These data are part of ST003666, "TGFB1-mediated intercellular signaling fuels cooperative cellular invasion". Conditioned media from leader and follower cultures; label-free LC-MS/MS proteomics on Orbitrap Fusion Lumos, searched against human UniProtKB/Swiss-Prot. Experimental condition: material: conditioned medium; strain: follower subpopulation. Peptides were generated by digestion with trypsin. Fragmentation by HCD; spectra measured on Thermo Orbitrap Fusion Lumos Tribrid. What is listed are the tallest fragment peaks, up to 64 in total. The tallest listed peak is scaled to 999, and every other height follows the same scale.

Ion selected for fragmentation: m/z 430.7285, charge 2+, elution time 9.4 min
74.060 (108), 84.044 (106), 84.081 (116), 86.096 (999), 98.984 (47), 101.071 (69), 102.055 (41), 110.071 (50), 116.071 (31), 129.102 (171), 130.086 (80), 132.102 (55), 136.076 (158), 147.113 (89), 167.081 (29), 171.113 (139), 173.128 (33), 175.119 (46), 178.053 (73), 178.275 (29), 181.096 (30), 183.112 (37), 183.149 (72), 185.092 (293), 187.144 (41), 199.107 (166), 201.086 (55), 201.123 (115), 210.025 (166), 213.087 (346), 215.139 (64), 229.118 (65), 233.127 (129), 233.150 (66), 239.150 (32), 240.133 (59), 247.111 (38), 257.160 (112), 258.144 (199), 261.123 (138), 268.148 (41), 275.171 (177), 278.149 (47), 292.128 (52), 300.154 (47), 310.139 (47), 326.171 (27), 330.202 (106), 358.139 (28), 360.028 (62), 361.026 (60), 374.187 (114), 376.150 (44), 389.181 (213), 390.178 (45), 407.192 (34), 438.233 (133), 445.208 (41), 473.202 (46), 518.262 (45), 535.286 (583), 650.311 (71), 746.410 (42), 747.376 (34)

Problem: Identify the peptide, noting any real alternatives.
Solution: LPDPYQK - 0.99

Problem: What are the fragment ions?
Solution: 84.044 [immonium Q-NH3] | 84.081 [immonium K-NH3] | 86.096 [immonium L/I] | 101.071 [immonium Q] | 129.102 [y1-H2O] | 130.086 [y1-NH3] | 136.076 [immonium Y] | 147.113 [y1] | 183.149 [a2] | 185.092 [PD-CO internal] | 213.087 [PD internal] | 233.127 [PY-CO internal] | 257.160 [y2-H2O] | 258.144 [y2-NH3] | 261.123 [PY internal] | 268.148 [y4 2+] | 275.171 [y2] | 292.128 [YQ internal] | 310.139 [PDP internal] | 326.171 [b3] | 374.187 [y6 2+] | 376.150 [DPY internal] | 389.181 [PYQ internal] | 438.233 [y3] | 473.202 [PDPY internal] | 518.262 [y4-NH3] | 535.286 [y4] | 650.311 [y5]

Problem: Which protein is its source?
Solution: Prosaposin (PSAP, P07602), residues 443 to 449.

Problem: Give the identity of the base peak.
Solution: The identity of the m/z 86.096 peak is immonium L/I: the immonium ion of leucine or isoleucine.

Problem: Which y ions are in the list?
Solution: y1, y2, y3, y4, y5 and y6.

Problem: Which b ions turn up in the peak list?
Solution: b3.